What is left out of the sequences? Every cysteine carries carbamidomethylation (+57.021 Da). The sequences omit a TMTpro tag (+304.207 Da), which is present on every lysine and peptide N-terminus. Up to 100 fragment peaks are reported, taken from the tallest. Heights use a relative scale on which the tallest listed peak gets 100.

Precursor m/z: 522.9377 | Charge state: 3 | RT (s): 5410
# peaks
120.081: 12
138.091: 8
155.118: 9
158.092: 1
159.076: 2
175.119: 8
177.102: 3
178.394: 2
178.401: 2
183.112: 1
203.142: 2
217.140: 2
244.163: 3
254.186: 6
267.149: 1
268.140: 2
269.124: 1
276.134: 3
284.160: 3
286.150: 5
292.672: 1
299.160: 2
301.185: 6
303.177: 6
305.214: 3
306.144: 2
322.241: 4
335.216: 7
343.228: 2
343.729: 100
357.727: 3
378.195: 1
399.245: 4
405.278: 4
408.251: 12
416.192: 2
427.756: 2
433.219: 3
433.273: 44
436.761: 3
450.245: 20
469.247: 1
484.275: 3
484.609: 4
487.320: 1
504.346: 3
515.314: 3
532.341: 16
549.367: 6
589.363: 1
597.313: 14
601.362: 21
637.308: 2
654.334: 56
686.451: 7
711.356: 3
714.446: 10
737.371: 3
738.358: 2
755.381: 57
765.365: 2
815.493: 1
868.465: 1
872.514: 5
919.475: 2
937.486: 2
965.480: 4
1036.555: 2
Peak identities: 175.119 = y1; 303.177 = y2; 450.245 = y3; 597.313 = y4; 299.160 = y4(2+); 654.334 = y5; 755.381 = y6; 378.195 = y6(2+); 868.465 = y7; 433.273 = b1; 532.341 = b2; 158.092 = y1-NH3; 286.150 = y2-NH3; 433.219 = y3-NH3; 637.308 = y5-NH3; 737.371 = y6-H2O; 738.358 = y6-NH3; 937.486 = y8-H3PO4; 469.247 = y8-H3PO4(2+); 1036.555 = y9-H3PO4; 515.314 = b2-NH3; 601.362 = b3-H3PO4; 714.446 = b4-H3PO4; 815.493 = b5-H3PO4; 872.514 = b6-H3PO4; 405.278 = a1; 504.346 = a2; 159.076 = internal TG; 276.134 = internal FQ; 306.144 = internal TGF; 120.081 = Imm-F; 305.214 = cleaved tag
Likeliest peptide: QVS(ph)ITGFFQR
Chance of being right: 0.99
Other candidates: none close
Modifications: phosphorylation on S3
Formula: C62[13C]7H109N16[15N]2O21P
Monoisotopic mass: 1565.7928 Da
Precursor error: -1.0 ppm
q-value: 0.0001
Protein match: DNA polymerase delta subunit 3 (POLD3, Q15054)
Residues: 456-465
Neutral mass: 1565.791 Da
Residues whose order the peaks leave open: none

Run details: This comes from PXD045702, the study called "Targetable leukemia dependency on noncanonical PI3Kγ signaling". Sample: Homo sapiens. Urea lysis, reduction/alkylation, LysC/trypsin digestion, TMTpro-18plex labelling, Fe-NTA phosphopeptide enrichment (mini-phos), StageTip desalting; nanoLC on Accucore C18 column, Orbitrap Fusion Lumos with FAIMSpro, high-resolution MS2. The sample: extract: phosphopeptide enrichment (Fe-NTA). The digest was prepared with trypsin. MS instrument: Orbitrap Fusion Lumos | fragmentation: HCD.